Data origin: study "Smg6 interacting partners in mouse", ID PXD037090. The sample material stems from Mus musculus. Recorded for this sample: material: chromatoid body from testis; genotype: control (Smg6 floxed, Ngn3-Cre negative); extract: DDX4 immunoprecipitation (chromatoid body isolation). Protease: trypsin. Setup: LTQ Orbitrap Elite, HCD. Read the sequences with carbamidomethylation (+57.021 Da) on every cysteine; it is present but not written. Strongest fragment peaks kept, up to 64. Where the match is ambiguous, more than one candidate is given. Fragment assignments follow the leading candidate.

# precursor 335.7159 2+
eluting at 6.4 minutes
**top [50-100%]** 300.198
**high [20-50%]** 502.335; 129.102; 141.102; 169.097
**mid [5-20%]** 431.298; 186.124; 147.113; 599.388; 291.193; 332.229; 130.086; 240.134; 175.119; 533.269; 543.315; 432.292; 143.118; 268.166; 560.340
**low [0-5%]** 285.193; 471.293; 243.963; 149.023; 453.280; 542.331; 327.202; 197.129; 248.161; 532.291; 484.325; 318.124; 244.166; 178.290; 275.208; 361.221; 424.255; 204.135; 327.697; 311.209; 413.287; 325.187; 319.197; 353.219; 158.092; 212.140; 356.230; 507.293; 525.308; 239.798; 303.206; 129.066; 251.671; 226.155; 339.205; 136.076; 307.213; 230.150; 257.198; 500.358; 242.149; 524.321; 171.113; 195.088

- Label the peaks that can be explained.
  300.198 y6++ | 502.335 y5 | 129.102 y1-H2O | 141.102 a2 | 169.097 b2 | 431.298 y4 | 186.124 int(GK) | 147.113 y1 | 599.388 y6 | 332.229 y3 | 130.086 y1-NH3 | 240.134 b3 | 143.118 int(AV-CO) | 268.166 int(PAV) | 285.193 int(VGK) | 453.280 int(PAVGK) | 327.202 precursor-NH3++ | 275.208 y2 | 311.209 a4 | 413.287 y4-H2O | 325.187 int(PAVG) | 212.140 a3 | 356.230 int(AVGK) | 507.293 b6-NH3 | 251.671 y5++ | 339.205 b4 | 257.198 y2-H2O | 524.321 b6 | 171.113 int(AV)

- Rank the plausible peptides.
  {"APAVGKK": "98%"}

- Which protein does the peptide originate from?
  Histone H2AX (H2ax, P27661), residues 129 to 135.

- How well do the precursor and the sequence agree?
  Calculated m/z: 335.7160; error: -0.2 ppm.